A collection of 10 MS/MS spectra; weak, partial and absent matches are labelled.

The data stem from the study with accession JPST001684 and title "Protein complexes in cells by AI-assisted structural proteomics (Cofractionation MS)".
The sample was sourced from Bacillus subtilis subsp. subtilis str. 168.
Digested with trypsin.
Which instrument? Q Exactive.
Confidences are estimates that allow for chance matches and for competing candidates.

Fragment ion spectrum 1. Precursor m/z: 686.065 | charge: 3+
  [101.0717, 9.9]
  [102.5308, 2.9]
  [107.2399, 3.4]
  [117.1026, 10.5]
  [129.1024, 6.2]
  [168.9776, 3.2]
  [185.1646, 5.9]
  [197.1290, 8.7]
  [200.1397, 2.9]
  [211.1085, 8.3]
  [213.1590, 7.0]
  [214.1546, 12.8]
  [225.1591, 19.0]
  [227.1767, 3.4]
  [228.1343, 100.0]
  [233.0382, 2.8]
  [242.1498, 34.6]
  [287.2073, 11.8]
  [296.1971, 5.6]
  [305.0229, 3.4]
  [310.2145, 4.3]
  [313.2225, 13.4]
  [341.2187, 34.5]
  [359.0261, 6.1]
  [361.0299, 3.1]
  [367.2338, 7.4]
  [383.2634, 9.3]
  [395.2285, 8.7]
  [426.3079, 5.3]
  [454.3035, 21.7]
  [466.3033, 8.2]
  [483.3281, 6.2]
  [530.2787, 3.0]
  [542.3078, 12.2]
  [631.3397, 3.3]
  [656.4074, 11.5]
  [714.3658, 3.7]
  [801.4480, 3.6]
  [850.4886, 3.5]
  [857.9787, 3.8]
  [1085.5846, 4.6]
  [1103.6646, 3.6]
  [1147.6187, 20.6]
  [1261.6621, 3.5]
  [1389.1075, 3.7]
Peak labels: {"y6": 656.4074, "y8": 850.4886, "y11": 1147.6187, "y12": 1261.6621, "y12^2": 631.3397, "y16^2": 801.4480, "y17^2": 857.9787, "b3": 242.1498, "b4": 341.2187, "b5": 454.3035, "a2": 101.0717, "a3": 214.1546, "a4": 313.2225, "a5": 426.3079, "internal VGA": 228.1343, "internal PVL": 310.2145, "internal GLVI": 383.2634}
Sequences that fit:
1. AGLVIIVGANPAEGHPVLATR with an M+1 precursor [90%]
Calculated mass: 2054.1637 Da; Explained intensity: 63%; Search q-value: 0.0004; Order not shown by the fragments: A1-L3, I6-A9, P11-E13, G14-H15, P16-R21

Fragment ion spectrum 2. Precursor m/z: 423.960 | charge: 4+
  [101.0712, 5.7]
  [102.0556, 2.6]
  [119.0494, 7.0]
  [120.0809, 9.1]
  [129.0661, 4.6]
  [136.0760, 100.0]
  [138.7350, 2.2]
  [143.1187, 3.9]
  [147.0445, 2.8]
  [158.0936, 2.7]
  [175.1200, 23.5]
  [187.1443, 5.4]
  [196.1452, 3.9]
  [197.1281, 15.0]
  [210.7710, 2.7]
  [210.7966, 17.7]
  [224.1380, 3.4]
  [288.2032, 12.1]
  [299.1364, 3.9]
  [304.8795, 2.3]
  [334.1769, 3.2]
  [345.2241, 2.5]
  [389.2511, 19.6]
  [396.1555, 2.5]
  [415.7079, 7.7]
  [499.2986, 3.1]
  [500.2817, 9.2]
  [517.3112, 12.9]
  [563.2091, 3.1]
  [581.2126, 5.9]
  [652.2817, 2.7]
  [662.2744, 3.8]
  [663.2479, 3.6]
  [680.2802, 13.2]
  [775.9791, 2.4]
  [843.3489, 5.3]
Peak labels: {"y1": 175.1200, "y2": 288.2032, "y3": 389.2511, "y4": 517.3112, "b5": 581.2126, "b6": 680.2802, "b7": 843.3489, "y1-17": 158.0936, "y4-18": 499.2986, "y4-17": 500.2817, "b2-18": 224.1380, "b5-18": 563.2091, "b6-18": 662.2744, "b6-17": 663.2479, "a1": 101.0712, "internal YGI": 334.1769, "imm(Y)": 136.0760}
Sequences that fit:
1. QIEADVYYGIQTLR and an aluminium ion in place of three protons (+23.958 Da), position not fixed by the fragments [90%]

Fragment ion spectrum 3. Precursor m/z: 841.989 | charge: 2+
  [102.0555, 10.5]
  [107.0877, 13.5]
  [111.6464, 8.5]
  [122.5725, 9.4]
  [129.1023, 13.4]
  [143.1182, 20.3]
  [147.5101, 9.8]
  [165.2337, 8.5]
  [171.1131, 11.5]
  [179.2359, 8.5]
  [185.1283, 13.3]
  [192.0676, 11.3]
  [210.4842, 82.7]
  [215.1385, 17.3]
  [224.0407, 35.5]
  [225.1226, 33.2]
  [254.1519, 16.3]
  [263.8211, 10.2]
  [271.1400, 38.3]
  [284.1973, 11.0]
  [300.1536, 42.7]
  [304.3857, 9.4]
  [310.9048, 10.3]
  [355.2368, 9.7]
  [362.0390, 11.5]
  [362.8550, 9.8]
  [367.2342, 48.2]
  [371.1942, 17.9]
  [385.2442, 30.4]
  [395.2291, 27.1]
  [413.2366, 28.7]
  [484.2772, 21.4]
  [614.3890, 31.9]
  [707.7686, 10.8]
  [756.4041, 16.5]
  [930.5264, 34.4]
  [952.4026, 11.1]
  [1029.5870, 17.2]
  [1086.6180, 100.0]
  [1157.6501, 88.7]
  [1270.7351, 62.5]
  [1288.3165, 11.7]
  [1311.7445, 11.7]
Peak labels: {"y6": 614.3890, "y9": 930.5264, "y10": 1029.5870, "y11": 1086.6180, "y12": 1157.6501, "y13": 1270.7351, "b3": 300.1536, "b4": 413.2366, "y1-18": 129.1023, "b2-18": 225.1226, "b4-18": 395.2291, "a1": 102.0555, "a2": 215.1385, "a4": 385.2442, "internal LG-28": 143.1182, "internal LG": 171.1131, "internal LA": 185.1283, "internal LGI": 284.1973}
Sequences that fit:
1. ELGILAGVTTNPSLVAK [90%]
Calculated mass: 1681.9614 Da; Explained intensity: 57%; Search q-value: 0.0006; Order not shown by the fragments: E1-G3, T9-N11, P12-K17

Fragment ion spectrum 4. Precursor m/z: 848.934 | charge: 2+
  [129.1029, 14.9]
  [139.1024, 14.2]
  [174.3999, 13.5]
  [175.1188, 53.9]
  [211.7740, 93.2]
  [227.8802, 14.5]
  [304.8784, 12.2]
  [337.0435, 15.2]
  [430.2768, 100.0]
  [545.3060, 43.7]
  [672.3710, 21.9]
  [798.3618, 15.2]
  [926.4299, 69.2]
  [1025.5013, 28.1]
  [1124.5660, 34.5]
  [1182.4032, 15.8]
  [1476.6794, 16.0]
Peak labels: {"y1": 175.1188, "y4": 430.2768, "y5": 545.3060, "y8": 926.4299, "y9": 1025.5013, "y10": 1124.5660, "b6": 672.3710}
Sequences that fit:
1. KTNQTVVHEDN[+0.9840]AAIR [90%]
Calculated mass: 1695.8540 Da; Explained intensity: 61%; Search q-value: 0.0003; Order not shown by the fragments: K1-T5, H8-D10, A12-I14

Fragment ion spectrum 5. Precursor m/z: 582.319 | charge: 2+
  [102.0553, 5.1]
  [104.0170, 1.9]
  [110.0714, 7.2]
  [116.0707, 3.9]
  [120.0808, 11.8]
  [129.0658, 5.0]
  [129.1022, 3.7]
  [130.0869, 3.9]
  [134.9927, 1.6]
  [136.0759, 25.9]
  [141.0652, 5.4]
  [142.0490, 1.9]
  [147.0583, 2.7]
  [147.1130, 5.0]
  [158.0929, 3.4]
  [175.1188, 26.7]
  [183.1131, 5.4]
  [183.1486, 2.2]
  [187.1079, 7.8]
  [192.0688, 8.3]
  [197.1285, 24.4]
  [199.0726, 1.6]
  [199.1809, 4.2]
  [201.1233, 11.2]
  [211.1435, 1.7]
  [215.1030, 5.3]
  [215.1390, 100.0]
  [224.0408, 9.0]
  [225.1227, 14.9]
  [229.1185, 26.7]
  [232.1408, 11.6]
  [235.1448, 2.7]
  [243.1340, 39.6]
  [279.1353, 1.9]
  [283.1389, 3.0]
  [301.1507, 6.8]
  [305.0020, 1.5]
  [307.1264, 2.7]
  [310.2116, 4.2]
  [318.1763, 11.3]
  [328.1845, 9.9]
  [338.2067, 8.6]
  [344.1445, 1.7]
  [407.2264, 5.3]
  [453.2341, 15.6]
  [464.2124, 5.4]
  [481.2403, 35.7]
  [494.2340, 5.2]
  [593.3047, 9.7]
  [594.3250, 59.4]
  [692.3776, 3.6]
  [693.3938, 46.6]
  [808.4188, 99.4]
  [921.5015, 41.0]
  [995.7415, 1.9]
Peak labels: {"y1": 175.1188, "y2": 318.1763, "y3": 481.2403, "y4": 594.3250, "y5": 693.3938, "y6": 808.4188, "y7": 921.5015, "b2": 243.1340, "y1-17": 158.0929, "y2-17": 301.1507, "y3-17": 464.2124, "b2-18": 225.1227, "b3-18": 338.2067, "b4-18": 453.2341, "a1": 102.0553, "a2": 215.1390, "internal DV-28": 187.1079, "internal ID-28": 201.1233, "internal DV": 215.1030, "internal ID": 229.1185, "internal YE[+14.0157]-28": 279.1353, "internal YE[+14.0157]": 307.1264, "internal IDV": 328.1845, "imm(Y)": 136.0759}
Sequences that fit:
1. ELIDVLYE[+14.0157]R [90%]
Calculated mass: 1162.6234 Da; Explained intensity: 79%; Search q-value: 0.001; Order not shown by the fragments: E1-L2

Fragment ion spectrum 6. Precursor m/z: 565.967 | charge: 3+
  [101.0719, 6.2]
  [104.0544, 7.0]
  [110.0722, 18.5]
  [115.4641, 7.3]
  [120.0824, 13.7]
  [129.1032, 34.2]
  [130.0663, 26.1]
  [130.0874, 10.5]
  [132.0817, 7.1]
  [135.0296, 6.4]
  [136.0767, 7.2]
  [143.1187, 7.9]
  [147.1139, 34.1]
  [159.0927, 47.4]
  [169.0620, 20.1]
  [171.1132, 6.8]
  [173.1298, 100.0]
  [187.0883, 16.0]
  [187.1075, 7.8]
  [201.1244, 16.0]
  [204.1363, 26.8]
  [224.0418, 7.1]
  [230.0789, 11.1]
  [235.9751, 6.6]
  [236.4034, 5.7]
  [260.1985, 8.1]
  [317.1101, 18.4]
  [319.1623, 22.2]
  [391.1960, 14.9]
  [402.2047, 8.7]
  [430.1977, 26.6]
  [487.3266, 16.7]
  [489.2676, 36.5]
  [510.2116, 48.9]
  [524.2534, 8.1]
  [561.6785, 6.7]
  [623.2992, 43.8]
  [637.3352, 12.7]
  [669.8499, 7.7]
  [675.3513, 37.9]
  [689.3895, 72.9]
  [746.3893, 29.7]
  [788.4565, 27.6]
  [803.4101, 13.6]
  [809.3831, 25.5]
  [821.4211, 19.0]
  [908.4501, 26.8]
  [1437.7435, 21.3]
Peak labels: {"y1": 147.1139, "y2": 260.1985, "y4": 487.3266, "y6": 689.3895, "y7": 788.4565, "b2": 169.0620, "b5": 510.2116, "b6": 623.2992, "b7": 809.3831, "b8": 908.4501, "y1-18": 129.1032, "y1-17": 130.0874, "internal VS": 187.1075, "internal DN": 230.0789, "internal SDN": 317.1101, "internal SDNL": 430.1977, "imm(H)": 110.0722, "imm(F)": 120.0824, "imm(W)": 159.0927}
Sequences that fit:
1. AN[-17.0265]GFHLWVVSDNLLK [70%]

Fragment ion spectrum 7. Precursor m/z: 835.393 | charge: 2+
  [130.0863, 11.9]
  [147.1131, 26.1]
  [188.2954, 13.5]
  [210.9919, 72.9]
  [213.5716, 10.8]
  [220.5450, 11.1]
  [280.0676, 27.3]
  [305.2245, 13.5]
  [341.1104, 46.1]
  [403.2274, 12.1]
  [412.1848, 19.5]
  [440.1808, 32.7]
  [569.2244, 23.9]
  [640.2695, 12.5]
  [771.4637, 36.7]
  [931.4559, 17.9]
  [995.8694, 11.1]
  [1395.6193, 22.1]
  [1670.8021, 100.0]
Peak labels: {"y1": 147.1131, "y7": 931.4559, "b4": 341.1104, "b5": 440.1808, "b6": 569.2244, "b7": 640.2695, "b13": 1395.6193, "y1-17": 130.0863, "a5": 412.1848}
Sequences that fit:
1. EN[-17.0265]GGVEAVEQRNEQK [70%]

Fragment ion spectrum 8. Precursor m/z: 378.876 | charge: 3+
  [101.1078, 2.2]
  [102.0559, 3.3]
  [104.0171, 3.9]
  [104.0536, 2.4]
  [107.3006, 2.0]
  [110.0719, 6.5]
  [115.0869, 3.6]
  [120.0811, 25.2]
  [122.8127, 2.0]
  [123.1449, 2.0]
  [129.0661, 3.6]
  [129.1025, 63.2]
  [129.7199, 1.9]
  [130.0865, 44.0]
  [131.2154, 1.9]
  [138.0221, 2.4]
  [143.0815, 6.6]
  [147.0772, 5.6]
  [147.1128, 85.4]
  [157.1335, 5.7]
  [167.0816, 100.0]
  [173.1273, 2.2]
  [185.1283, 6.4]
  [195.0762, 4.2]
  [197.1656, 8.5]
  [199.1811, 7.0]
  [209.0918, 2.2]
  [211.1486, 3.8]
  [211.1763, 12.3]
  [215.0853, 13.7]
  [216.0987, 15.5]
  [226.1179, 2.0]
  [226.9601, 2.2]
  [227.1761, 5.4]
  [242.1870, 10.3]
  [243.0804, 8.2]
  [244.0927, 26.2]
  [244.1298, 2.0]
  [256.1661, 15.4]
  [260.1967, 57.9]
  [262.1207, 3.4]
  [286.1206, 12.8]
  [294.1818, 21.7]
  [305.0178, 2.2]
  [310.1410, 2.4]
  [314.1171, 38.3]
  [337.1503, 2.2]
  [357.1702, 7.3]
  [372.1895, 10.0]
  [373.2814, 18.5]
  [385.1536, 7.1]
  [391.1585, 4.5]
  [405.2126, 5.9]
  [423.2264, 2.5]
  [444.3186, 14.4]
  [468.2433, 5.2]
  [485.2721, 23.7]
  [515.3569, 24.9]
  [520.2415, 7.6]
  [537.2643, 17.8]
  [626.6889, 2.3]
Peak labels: {"y1": 147.1128, "y2": 294.1818, "y3": 423.2264, "y4": 537.2643, "b2": 244.1298, "b3": 372.1895, "b4": 485.2721, "y1-18": 129.1025, "y1-17": 130.0865, "y3-18": 405.2126, "y4-17": 520.2415, "b2-18": 226.1179, "b4-17": 468.2433, "a1": 101.1078, "imm(E)": 102.0559, "imm(F)": 120.0811}
Sequences that fit:
1. KN[+0.9840]QLINEFK [95%]
Calculated mass: 1133.6081 Da; Explained intensity: 40%; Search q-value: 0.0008; Order not shown by the fragments: K1-N2

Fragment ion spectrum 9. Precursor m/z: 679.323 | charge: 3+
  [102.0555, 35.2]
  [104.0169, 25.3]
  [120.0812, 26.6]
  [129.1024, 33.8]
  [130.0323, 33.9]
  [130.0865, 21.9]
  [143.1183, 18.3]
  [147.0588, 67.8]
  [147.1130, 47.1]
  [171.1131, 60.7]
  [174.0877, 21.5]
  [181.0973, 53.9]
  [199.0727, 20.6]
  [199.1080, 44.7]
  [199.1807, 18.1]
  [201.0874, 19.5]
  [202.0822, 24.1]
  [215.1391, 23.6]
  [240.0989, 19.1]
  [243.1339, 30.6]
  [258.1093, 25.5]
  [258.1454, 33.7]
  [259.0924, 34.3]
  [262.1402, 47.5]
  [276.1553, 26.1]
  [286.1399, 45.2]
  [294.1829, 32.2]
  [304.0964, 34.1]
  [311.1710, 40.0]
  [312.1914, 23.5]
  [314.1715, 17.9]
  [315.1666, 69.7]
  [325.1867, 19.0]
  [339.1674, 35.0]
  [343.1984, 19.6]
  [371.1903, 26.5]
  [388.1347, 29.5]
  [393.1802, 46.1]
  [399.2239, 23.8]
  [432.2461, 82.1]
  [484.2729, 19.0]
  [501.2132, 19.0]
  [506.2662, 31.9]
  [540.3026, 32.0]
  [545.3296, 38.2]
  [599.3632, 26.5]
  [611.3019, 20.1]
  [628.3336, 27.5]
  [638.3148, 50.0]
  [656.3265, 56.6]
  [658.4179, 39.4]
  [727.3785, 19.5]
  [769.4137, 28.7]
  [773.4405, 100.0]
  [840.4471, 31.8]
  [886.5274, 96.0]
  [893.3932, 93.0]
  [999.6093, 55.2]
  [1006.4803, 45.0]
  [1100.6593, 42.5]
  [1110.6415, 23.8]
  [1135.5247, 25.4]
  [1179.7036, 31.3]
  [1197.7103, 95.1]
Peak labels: none
Sequences that fit: unassigned

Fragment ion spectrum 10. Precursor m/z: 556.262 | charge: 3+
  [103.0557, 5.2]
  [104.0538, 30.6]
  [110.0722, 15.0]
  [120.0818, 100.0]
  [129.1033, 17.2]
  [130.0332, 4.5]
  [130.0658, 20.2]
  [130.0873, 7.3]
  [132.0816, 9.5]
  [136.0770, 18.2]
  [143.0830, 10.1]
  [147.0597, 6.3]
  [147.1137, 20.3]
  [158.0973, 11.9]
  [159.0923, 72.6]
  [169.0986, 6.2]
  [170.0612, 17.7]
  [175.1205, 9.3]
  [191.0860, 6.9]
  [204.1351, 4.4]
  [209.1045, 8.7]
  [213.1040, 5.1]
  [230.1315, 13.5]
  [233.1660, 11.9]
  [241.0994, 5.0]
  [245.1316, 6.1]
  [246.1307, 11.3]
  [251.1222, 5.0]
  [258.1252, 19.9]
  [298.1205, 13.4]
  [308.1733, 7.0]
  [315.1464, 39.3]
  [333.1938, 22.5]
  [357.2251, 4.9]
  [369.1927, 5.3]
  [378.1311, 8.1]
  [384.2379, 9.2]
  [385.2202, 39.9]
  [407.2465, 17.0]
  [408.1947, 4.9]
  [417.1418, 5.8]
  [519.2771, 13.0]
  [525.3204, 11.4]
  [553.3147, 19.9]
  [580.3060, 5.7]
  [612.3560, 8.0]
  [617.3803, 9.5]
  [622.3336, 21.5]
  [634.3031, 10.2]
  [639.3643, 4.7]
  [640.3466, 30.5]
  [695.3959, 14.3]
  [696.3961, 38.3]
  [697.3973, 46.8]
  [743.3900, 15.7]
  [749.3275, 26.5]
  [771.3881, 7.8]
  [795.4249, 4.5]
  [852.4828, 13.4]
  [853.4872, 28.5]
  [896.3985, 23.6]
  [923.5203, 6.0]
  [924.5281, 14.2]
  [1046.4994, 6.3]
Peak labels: {"y1": 147.1137, "y2": 333.1938, "y3": 519.2771, "y4": 634.3031, "y5": 749.3275, "y6": 896.3985, "b3": 385.2202, "b5": 553.3147, "b6": 640.3466, "b7": 771.3881, "y1-18": 129.1033, "y1-17": 130.0873, "b6-18": 622.3336, "a3": 357.2251, "a5": 525.3204, "a7": 743.3900, "internal PA": 169.0986, "internal FDD": 378.1311, "internal DDW": 417.1418, "imm(M)": 104.0538, "imm(F)": 120.0818, "imm(W)": 159.0923}
Sequences that fit:
1. RQ[+0.9840]VPASMFDDWWK [98%]
Calculated mass: 1665.7610 Da; Explained intensity: 50%; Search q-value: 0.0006; Order not shown by the fragments: R1-V3, P4-A5